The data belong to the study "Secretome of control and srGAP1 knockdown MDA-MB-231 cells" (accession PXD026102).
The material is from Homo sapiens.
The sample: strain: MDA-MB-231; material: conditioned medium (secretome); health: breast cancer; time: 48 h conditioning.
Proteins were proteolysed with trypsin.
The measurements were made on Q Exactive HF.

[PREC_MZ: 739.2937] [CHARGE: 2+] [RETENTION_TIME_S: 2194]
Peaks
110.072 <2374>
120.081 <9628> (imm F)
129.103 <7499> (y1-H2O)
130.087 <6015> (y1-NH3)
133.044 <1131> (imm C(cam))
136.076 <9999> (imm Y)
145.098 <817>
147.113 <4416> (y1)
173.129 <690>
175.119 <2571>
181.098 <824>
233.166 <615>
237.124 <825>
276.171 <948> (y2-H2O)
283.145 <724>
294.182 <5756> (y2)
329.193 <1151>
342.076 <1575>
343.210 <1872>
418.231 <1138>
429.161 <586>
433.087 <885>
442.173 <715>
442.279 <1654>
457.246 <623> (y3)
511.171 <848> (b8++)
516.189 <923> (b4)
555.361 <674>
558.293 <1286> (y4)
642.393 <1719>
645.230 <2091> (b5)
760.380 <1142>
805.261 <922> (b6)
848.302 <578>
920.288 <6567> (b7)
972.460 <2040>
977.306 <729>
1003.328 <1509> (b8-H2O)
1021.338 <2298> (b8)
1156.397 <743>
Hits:
#1 C[+39.9949]TRDEC[+57.0215]DTYFK - 70%
Observed mass: 1476.573 Da